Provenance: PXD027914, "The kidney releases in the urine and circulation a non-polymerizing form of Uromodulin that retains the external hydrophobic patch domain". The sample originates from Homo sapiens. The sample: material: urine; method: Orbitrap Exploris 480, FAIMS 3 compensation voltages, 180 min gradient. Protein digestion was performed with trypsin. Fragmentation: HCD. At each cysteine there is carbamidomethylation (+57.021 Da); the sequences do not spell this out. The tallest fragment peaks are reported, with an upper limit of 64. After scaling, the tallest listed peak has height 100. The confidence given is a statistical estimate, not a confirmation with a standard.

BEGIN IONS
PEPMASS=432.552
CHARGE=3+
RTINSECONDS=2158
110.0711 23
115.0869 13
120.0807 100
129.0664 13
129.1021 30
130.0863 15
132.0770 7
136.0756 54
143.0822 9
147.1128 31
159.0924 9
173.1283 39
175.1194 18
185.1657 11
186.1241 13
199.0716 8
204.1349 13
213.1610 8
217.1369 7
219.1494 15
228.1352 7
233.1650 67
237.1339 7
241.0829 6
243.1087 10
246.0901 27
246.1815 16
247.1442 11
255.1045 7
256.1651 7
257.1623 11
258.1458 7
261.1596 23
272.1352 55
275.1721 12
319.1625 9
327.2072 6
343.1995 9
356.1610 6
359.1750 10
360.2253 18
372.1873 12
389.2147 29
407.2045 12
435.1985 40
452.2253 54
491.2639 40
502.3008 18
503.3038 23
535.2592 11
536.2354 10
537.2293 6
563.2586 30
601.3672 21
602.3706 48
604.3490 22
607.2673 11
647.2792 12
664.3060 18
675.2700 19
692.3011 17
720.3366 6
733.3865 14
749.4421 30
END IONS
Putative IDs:
* RDYQELMNVK (99%)
Mods: none | Chemical formula: C55H90N16O18S | Theoretical neutral mass: 1294.6340 Da | Cleavages seen: 8 of 9 | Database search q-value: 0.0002 | Order not shown by the fragments: R1-D2
Ions assigned: 129.10 is y1-H2O | 130.09 is y1-NH3 | 136.08 is immonium Y | 147.11 is y1 | 246.18 is y2 | 272.14 is b2 | 343.20 is y3-NH3 | 359.18 is internal LMN | 360.23 is y3 | 407.20 is a3 | 435.20 is b3 | 491.26 is y4 | 535.26 is a4 | 563.26 is b4 | 604.35 is y5 | 664.31 is a5 | 675.27 is b5-NH3 | 692.30 is b5 | 733.39 is y6